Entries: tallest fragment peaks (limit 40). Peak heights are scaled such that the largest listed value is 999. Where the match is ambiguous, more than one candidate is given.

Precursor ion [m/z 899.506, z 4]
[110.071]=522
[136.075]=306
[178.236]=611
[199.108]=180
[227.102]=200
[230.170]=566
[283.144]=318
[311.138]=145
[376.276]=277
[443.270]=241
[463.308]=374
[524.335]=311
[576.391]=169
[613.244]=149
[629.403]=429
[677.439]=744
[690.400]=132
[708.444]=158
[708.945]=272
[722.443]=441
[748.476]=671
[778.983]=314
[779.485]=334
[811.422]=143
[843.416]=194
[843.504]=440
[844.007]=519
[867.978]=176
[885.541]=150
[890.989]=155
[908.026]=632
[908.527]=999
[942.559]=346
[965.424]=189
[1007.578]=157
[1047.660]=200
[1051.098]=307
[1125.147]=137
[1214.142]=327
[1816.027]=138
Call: (tmt)-LAEFK(tmt)PLWIEEPTSPDDILGHATISK(tmt), probability 99%
Share of listed intensity explained: 75%
Cleavages seen: 15 of 25
Source protein: L-fuconate dehydratase (ENOSF1, A0ABI7WES6)
Neutral mass: 3593.995 Da
Residues whose order the peaks leave open: L1-F4, P6-L7, P12-D17
Assignments:
- 376.276: y1
- 463.308: y2
- 576.391: y3
- 677.439: y4
- 748.476: y5
- 885.541: y6
- 443.270: y6 2+
- 942.559: y7
- 890.989: y15 2+
- 690.400: b4
- 1047.660: b5
- 524.335: b5 2+
- 629.403: b7 2+
- 722.443: b8 2+
- 778.983: b9 2+
- 843.504: b10 2+
- 908.026: b11 2+
- 1214.142: b17 2+
- 199.108: internal-PT
- 227.102: internal-EP
- 613.244: internal-PTSPDD
- 110.071: imm(H)
- 230.170: whole tag
- 779.485: b9 2+ 13C
- 844.007: b10 2+ 13C
- 908.527: b11 2+ 13C

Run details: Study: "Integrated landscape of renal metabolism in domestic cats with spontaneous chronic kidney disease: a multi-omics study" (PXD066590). Sampled organism(s): Felis catus. Recorded for this sample: material: kidney medulla. Digested with trypsin. Tandem mass spectra were obtained on Orbitrap Fusion Lumos.